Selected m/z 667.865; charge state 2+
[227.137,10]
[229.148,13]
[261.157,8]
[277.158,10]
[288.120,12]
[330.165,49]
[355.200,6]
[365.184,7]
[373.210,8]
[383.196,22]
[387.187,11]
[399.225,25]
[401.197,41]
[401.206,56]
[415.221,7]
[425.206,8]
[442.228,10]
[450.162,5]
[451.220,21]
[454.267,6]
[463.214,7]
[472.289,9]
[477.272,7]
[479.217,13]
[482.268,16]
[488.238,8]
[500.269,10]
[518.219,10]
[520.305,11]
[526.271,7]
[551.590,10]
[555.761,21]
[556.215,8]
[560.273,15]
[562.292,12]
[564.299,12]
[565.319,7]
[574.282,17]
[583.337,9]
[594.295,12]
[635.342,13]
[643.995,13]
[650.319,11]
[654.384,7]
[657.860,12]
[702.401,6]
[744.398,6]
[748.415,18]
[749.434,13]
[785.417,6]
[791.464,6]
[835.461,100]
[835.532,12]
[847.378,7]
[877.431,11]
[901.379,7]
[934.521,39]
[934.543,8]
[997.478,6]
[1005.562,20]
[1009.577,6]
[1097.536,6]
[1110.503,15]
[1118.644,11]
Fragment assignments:
520.305  y_4
635.342  y_5
748.415  y_6
835.461  y_7
934.521  y_8
1005.562  y_9
1118.644  y_10
330.165  b_3
401.206  b_4
500.269  b_5
227.137  y_2-NH3
383.196  b_4-H2O
482.268  b_5-H2O
373.210  a_4
399.225  internal DLAV
Possible peptides:
#1 TDLAVSIDYIPK: confident
Modified residues: none; Formula: C61H99N13O20; Calculated mass: 1333.7129 Da; Matched intensity: 45%; Backbone bonds with an ion: 7 of 11; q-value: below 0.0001; Residues whose order the peaks leave open: T1-D2, Y9-K12

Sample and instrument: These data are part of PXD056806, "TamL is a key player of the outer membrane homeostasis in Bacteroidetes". Sample source (organism): Flavobacterium johnsoniae. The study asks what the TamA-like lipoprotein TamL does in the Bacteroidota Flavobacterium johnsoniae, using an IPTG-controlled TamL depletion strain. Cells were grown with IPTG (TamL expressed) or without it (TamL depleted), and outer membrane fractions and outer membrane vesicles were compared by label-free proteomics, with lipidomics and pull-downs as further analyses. The protease used was trypsin. The instrument in this experiment was timsTOF Pro.